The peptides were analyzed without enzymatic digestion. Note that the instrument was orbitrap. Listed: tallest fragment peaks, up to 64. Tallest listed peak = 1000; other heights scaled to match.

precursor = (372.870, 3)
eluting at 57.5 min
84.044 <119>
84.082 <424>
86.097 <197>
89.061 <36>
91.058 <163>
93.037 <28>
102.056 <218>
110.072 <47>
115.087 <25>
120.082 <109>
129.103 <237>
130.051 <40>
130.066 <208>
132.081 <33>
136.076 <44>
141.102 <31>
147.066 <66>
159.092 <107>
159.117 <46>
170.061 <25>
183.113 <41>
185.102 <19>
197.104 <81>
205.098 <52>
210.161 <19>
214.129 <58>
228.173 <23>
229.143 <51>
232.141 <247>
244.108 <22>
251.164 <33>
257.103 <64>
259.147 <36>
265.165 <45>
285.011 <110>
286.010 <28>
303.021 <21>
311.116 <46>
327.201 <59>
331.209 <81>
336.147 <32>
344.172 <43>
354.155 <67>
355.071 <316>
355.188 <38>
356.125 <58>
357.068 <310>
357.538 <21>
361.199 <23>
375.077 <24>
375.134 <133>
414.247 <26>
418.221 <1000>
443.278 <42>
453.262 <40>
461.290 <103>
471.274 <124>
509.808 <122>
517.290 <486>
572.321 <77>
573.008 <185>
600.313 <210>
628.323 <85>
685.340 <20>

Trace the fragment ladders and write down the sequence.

In neutral form, the 3+ precursor at m/z 372.870 has a mass of 1115.588 Da.

y series, reading in from the C-terminus, initial value water plus a proton (19.018):
y1 205.098: +186.080 = W
y2 361.199: +156.101 = R
y3 418.221: +57.022 = G
y4 517.290: +99.069 = V
From: last y ion; to: whole peptide (MH+); difference: 599.31 = an unassigned stretch

We read the b series from the N-terminus, starting from a proton (1.007):
b2 228.173: +227.166 = a gap that fits K + V (order open)
b3 414.247: +186.074 = W
b4 471.274: +57.027 = G
b5 600.313: +129.039 = E

Together the steps give <gap 227.166>WGEVGRW, with each open stretch written as its mass.

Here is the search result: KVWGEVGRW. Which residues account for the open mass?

227.166 = KV (calculated 227.163)
Total: 1115.588 Da calculated, 1115.588 Da from the precursor.

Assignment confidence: confident
Fragment ions:
84.044	immonium E-H2O
84.082	immonium K-NH3
102.056	immonium E
159.092	immonium W
205.098	y1
210.161	b2-H2O
228.173	b2
259.147	y4++
344.172	y2-NH3
361.199	y2
414.247	b3
418.221	y3
443.278	a4
453.262	b4-H2O
471.274	b4
517.290	y4
572.321	a5
600.313	b5
628.323	y5-H2O
685.340	y6-H2O